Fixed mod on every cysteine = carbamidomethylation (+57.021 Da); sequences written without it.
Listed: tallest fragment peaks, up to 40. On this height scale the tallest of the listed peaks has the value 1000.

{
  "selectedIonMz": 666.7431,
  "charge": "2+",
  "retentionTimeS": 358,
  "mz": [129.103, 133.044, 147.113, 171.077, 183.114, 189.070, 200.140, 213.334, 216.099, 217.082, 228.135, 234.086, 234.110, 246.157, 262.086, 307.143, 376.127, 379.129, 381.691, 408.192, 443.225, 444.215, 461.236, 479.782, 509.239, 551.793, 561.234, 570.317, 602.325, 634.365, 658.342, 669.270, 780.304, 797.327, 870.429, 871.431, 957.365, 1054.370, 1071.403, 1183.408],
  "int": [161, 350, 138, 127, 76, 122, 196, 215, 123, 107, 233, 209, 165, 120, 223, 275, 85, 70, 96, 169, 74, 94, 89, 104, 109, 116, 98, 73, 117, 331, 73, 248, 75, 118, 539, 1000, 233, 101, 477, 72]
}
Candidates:
1. CTNCQCTTCK [near certain, 99%]
PTMs: only the fixed ones
Molecular formula: C47H81N17O20S4
Precursor error: -0.8 ppm
Matched intensity: 37%
Measured neutral mass: 1331.472 Da
Order not shown by the fragments: C1-T2
Peak annotations:
y(1)+ 147.11
y(2)+ 307.14
y(3)+ 408.19
y(4)+ 509.24
y(5)+ 669.27
y(6)+ 797.33
y(7)+ 957.37
y(8)+ 1071.40
b(2)+ 262.09
b(3)+ 376.13
y(1)-H2O+ 129.10
y(6)-NH3+ 780.30
y(8)-NH3+ 1054.37
a(1)+ 133.04

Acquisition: Source organism: Danio rerio. Conditions of this sample: material: gastrointestinal tract. The protease here was trypsin. Spectra from Q Exactive HF, fragmentation method HCD.